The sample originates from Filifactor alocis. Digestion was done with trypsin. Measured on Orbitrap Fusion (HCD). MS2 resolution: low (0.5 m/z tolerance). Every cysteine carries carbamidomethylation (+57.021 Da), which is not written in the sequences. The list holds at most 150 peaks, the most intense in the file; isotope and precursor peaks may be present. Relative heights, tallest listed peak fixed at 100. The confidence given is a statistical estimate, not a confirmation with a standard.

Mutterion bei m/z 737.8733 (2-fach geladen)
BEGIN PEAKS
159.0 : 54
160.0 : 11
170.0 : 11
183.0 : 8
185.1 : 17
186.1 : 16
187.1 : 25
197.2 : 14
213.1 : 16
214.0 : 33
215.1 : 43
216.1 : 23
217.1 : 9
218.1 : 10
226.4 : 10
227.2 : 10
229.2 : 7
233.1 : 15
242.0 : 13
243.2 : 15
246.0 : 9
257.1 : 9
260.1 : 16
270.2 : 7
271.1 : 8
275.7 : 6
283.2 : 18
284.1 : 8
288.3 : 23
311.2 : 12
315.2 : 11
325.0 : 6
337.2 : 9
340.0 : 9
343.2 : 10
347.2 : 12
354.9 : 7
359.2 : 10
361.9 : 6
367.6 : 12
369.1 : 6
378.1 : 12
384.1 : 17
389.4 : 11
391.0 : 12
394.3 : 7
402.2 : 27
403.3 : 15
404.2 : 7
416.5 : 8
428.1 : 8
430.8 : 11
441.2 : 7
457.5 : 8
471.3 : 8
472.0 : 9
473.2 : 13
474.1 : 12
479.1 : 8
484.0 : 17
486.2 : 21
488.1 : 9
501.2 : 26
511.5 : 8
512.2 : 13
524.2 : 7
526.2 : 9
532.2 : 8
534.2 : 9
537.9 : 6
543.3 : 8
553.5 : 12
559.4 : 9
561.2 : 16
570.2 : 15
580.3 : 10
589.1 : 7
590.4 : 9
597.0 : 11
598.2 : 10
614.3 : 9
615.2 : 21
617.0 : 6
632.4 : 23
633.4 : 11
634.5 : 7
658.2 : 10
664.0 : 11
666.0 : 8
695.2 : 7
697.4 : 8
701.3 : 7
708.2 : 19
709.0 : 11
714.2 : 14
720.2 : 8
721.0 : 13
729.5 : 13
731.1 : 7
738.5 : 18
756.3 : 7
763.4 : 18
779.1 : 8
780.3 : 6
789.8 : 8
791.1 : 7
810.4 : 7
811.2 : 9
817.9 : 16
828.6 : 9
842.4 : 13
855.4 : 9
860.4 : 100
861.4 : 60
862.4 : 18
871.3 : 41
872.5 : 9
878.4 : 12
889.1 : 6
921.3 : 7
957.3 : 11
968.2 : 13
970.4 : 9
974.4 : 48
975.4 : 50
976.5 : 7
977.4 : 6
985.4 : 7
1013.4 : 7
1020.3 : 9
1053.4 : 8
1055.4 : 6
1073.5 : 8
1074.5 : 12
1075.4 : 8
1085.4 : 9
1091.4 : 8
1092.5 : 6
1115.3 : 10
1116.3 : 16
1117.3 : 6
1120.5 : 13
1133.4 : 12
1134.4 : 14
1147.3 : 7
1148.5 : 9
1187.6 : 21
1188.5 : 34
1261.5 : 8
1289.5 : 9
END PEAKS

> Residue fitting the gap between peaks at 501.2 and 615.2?
Spacing 114.0 -> asparagine (N), residue mass 114.0.

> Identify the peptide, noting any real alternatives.
WTNVNPMGTLDVK
Estimated confidence: 0.99

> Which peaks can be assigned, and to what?
y6 (632.4), y7 (763.4), y8 (860.4), y8^2+ (430.8), y9 (974.4), y10 (1073.5), y11 (1187.6), b2 (288.3), b3 (402.2), b4 (501.2), b5 (615.2), y2-NH3 (229.2), y6-H2O (614.3), y8-H2O (842.4), b2-H2O (270.2), b3-H2O (384.1), b6-NH3 (695.2), a2 (260.1), a4 (473.2), y6 isotope (633.4), y8 isotope (861.4)

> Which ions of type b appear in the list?
b2, b3, b4 and b5.

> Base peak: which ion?
m/z 860.4: y8, the last 8 residues (PMGTLDVK), charge 1+.

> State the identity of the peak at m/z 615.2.
The signal at m/z 615.2 is annotated b5: the first 5 residues (WTNVN), charge 1+.

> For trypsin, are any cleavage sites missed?
The peptide contains none.